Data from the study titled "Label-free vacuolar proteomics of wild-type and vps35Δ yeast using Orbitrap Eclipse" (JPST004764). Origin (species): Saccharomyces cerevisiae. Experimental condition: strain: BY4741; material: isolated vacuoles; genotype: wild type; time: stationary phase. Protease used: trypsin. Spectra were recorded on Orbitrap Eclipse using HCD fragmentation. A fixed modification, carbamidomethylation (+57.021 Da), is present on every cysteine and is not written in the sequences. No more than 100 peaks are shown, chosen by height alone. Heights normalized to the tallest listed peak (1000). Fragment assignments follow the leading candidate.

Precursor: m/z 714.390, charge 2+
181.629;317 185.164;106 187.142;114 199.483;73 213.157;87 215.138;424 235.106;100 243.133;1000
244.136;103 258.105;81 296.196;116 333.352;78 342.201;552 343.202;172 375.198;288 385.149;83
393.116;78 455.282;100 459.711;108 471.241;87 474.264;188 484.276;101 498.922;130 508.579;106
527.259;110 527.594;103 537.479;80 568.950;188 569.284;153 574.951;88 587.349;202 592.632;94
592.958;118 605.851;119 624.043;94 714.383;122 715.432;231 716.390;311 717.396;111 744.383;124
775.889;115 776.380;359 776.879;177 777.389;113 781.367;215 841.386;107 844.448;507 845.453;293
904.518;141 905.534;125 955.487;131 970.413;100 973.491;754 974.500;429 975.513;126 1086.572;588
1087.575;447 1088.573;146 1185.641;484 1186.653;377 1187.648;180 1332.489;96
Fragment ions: {"375.198": "y_3 +RAE", "474.264": "y_4 +V", "587.349": "y_5 +L", "716.390": "y_6 +E", "844.448": "y_7 +Q", "973.491": "y_8 +E", "1086.572": "y_9 +L", "1185.641": "y_10 +V", "243.133": "b_2 +IE", "342.201": "b_3 +V", "455.282": "b_4 +L", "955.487": "y_8-H2O", "215.138": "a_2", "714.383": "prec++", "185.164": "int(VL-CO)", "213.157": "int(VL)", "258.105": "int(EQ)", "471.241": "int(EVLE)", "244.136": "b_2 isotope", "343.202": "b_3 isotope", "717.396": "y_6 isotope", "845.453": "y_7 isotope", "974.500": "y_8 isotope", "1087.575": "y_9 isotope", "1088.573": "y_9 2nd isotope", "1186.653": "y_10 isotope", "1187.648": "y_10 2nd isotope"}
Sequences that fit:
#1 IEVLEQELVRAE (high, 99%)
PTMs: none
Formula: C62H106N16O22
Explained intensity: 64%
From protein: Sphingolipid long chain base-responsive protein PIL1 (PIL1, P53252)
Position in protein: 166-177
Measured neutral mass: 1426.765 Da
Residues the ladder does not order: I1-E2, R10-E12